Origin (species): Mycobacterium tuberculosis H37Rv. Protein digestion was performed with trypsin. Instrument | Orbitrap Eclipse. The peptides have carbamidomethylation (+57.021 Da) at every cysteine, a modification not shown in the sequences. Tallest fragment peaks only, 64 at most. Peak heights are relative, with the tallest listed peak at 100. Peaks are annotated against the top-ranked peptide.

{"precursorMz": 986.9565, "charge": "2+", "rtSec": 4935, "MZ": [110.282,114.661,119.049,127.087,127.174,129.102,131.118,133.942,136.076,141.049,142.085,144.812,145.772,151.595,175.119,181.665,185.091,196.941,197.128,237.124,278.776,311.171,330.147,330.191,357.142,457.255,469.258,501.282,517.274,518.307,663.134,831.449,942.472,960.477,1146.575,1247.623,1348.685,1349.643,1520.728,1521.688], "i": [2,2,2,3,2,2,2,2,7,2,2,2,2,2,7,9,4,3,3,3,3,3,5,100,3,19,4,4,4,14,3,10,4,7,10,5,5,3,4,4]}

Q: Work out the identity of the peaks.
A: y1 (175.119) | y4 (518.307) | y7 (831.449) | y8 (960.477) | y9 (1146.575) | y10 (1247.623) | y11 (1348.685) | y13 (1520.728) | y4-NH3 (501.282) | y8-H2O (942.472) | imm. Y (136.076)

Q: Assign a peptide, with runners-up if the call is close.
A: YSTTGDTTWENAQPVFR (99%)

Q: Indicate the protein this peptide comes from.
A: Amidophosphoribosyltransferase (purF, P9WHQ7), residues 108 to 124.